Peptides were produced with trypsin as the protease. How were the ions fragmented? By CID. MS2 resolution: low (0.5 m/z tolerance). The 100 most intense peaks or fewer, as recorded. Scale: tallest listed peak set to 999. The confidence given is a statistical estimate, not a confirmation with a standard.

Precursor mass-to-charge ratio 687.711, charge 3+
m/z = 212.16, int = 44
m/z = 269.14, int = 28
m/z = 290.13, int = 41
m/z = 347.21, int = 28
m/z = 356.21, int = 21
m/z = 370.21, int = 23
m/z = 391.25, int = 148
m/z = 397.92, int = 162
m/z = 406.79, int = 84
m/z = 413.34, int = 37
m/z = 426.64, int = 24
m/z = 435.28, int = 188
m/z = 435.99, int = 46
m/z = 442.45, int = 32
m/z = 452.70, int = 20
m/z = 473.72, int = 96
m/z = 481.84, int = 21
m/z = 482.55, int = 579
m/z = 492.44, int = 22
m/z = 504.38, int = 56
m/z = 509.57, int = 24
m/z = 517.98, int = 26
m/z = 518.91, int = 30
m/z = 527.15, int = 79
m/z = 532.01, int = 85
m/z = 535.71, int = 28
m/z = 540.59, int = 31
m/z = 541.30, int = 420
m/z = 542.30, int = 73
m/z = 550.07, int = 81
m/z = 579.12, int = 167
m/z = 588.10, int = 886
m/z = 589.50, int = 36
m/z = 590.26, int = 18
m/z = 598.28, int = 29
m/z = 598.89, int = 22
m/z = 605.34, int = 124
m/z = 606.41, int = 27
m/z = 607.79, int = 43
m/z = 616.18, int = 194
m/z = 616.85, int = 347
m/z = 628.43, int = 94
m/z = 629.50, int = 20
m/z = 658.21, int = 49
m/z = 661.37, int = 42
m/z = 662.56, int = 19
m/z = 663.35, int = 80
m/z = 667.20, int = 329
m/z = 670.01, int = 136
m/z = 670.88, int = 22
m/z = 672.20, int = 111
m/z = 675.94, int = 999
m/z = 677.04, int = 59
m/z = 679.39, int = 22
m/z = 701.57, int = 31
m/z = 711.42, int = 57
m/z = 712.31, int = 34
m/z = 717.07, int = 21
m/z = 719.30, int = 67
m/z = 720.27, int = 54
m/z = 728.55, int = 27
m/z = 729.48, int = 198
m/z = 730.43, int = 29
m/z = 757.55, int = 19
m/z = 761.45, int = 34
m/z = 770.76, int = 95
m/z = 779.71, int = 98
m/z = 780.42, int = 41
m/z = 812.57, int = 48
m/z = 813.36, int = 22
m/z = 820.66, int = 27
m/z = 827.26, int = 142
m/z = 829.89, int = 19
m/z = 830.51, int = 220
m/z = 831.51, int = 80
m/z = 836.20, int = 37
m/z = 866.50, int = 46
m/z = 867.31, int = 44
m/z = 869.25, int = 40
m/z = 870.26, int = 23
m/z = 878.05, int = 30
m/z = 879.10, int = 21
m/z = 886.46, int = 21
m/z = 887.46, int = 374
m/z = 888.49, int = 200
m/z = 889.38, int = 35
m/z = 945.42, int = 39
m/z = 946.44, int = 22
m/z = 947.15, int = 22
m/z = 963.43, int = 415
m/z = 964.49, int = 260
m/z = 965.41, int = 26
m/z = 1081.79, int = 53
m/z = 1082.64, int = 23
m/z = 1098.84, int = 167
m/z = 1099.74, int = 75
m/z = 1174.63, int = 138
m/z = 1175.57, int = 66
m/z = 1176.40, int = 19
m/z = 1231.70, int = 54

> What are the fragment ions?
| m/z | ion |
|---|---|
| 290.13 | y2 |
| 391.25 | y3 |
| 504.38 | y4 |
| 605.34 | y5 |
| 719.30 | y6 |
| 866.50 | y7 |
| 963.43 | y8 |
| 482.55 | y8++ |
| 1174.63 | y10 |
| 588.10 | y10++ |
| 1231.70 | y11 |
| 616.18 | y11++ |
| 667.20 | y12++ |
| 442.45 | b2 |
| 541.30 | b3 |
| 628.43 | b4 |
| 729.48 | b5 |
| 830.51 | b6 |
| 887.46 | b7 |
| 550.07 | b9++ |
| 672.20 | b11++ |
| 779.71 | b13++ |
| 886.46 | b15++ |
| 711.42 | b5-H2O |
| 827.26 | b14-H2O++ |
| 473.72 | y8-NH3++ or y8-H2O++ |
| 542.30 | b3 13C |
| 606.41 | y5 13C |
| 629.50 | b4 13C |
| 712.31 | b5-H2O 13C |
| 730.43 | b5 13C |
| 831.51 | b6 13C |
| 888.49 | b7 13C |
| 964.49 | y8 13C |
| 1175.57 | y10 13C |

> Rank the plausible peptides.
(tmt)-VIVSTTGPNPFNTLTDR, high

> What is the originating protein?
Alpha-adducin (Add1, Q9QYC0, Mus musculus), residues 554 to 570.

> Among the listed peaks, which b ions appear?
b2, b3, b4, b5, b6, b7, b9, b11, b13 and b15.

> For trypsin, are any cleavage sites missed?
None.

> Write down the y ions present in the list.
y2, y3, y4, y5, y6, y7, y8, y10, y11 and y12.